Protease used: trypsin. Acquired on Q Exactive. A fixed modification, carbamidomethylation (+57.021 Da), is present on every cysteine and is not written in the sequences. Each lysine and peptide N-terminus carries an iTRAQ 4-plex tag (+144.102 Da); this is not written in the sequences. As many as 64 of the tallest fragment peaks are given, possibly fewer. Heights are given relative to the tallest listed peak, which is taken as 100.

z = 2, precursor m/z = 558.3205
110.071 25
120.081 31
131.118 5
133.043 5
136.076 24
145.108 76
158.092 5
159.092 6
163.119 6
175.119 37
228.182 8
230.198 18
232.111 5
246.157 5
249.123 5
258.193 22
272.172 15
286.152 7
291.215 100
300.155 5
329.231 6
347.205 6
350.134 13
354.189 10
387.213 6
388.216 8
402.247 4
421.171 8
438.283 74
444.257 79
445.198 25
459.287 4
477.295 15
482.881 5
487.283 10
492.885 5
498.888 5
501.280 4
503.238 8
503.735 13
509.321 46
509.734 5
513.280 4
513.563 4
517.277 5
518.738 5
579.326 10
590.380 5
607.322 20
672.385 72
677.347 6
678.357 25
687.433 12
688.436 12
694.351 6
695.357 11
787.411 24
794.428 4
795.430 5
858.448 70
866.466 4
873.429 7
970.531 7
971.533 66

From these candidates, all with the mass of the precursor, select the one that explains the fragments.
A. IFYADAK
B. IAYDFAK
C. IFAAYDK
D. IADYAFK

Chosen: D (IADYAFK). Looking at matched b and y ions, we get 3 for A, 7 for B, 3 for C and 11 for D.

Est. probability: 0.99
Labelled peaks: 291.215 (y1), 438.283 (y2), 509.321 (y3), 672.385 (y4), 787.411 (y5), 858.448 (y6), 258.193 (b1), 329.231 (b2), 444.257 (b3), 607.322 (b4), 678.357 (b5), 230.198 (a1), 579.326 (a4), 350.134 (internal-ADY), 421.171 (internal-ADYA), 120.081 (imm. F), 136.076 (imm. Y), 145.108 (intact tag)